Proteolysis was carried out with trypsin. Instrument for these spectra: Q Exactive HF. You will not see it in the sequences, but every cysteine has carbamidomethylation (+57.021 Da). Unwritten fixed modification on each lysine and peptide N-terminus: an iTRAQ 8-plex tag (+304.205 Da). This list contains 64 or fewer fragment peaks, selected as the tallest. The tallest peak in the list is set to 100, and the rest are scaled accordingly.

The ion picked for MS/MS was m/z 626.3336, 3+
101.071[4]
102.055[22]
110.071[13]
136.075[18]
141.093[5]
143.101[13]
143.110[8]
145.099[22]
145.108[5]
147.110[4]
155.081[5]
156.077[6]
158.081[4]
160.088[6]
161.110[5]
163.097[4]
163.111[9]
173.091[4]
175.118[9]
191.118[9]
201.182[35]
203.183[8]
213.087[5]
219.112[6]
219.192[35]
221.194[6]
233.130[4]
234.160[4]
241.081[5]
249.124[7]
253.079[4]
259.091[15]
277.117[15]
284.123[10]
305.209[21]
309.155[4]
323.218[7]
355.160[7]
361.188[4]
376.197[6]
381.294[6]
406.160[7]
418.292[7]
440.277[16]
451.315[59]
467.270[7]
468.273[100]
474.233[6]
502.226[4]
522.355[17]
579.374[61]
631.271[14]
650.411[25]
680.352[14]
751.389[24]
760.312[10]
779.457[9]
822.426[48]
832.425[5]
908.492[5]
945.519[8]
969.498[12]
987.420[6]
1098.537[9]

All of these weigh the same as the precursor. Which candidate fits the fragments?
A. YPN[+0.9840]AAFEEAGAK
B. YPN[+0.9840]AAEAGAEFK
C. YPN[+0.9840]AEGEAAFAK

A

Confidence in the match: 0.95
Ion assignments:
  102.055 Imm-E
  136.075 Imm-Y
  191.118 internal AF-CO
  213.087 internal PN[+0.9840]
  219.112 internal AF
  241.081 internal EE-H2O
  249.124 internal FE-CO
  259.091 internal EE
  277.117 internal FE
  284.123 internal PN[+0.9840]A
  305.209 whole tag
  355.160 internal PN[+0.9840]AA
  406.160 internal FEE
  440.277 a(1)
  451.315 y(1)
  468.273 b(1)
  502.226 internal PN[+0.9840]AAF
  522.355 y(2)
  579.374 y(3)
  631.271 internal PN[+0.9840]AAFE
  650.411 y(4)
  680.352 b(3)
  751.389 b(4)
  779.457 y(5)
  822.426 b(5)
  908.492 y(6)
  969.498 b(6)
  1098.537 b(7)